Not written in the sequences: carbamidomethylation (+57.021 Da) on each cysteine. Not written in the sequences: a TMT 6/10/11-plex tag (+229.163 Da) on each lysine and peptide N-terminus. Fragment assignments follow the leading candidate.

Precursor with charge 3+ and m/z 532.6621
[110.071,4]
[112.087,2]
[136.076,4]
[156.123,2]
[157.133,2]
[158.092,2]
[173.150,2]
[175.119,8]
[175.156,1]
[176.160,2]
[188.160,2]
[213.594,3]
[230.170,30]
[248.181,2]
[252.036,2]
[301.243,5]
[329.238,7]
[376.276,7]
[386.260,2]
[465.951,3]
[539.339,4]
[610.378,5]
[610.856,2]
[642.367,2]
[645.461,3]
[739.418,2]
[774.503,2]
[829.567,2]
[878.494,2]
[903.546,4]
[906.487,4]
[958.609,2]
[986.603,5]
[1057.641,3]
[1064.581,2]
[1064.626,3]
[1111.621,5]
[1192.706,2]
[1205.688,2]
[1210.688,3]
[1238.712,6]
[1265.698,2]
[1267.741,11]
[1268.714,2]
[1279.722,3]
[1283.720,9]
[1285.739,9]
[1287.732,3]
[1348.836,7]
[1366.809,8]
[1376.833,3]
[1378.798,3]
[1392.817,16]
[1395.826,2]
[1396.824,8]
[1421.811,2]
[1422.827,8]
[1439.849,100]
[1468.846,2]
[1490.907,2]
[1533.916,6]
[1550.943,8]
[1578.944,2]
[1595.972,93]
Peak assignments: 376.276 is y1 +K; 539.339 is y2 +Y; 610.378 is y3 +A; 739.418 is y4 +E; 1267.741 is y7 +GNK; 329.238 is b1 +V; 386.260 is b2 +G; 986.603 is b5 +NKE; 1057.641 is b6 +A; 610.856 is b7^2 +Y; 1192.706 is y6-H2O; 301.243 is a1; 958.609 is a5; 1595.972 is precursor; 136.076 is imm(Y); 230.170 is cleaved tag
Shortlist:
* VGNKEAYK (confidence 0.90)
PTMs: only the fixed ones; Precursor mass error: -0.4 ppm; Cleavages seen: 6 of 7; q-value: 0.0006; Protein match: Aspartyl/asparaginyl beta-hydroxylase (ASPH, Q12797); Neutral mass: 1594.964 Da; Residues the ladder does not order: N3-K4

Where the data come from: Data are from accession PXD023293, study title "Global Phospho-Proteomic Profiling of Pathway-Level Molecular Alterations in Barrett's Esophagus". The sample was taken from Homo sapiens. Peptides were generated by digestion with trypsin. Acquisition instrument: Q Exactive HF-X. Charge deconvolution was applied to those fragments whose charge was readable.